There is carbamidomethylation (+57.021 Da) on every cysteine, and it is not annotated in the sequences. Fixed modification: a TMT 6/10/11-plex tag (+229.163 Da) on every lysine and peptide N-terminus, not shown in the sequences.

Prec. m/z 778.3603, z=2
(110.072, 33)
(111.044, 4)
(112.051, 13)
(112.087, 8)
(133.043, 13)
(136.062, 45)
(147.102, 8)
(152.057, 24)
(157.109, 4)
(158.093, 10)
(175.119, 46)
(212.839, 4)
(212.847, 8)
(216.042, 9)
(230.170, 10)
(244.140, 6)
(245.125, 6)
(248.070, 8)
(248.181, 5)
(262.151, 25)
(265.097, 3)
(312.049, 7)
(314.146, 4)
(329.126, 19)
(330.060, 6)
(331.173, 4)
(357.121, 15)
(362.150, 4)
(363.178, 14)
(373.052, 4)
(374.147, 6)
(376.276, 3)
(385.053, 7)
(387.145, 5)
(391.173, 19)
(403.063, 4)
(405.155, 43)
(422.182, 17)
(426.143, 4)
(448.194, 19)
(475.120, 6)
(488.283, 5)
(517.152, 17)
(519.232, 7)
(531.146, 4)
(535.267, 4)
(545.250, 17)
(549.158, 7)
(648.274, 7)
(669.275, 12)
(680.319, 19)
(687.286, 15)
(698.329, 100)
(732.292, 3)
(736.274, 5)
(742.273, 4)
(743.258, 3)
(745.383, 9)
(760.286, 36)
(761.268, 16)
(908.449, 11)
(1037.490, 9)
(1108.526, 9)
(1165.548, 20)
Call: no peptide assigned
Observed mass: 1554.706 Da

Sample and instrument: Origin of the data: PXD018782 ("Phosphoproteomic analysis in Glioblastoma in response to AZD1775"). Species of origin: Homo sapiens. The sample: strain: patient-derived xenograft line GBM22; material: glioblastoma xenograft tumour tissue; health: glioblastoma; method: TMT6plex labelling. Digested with trypsin. The fragmentation method was HCD.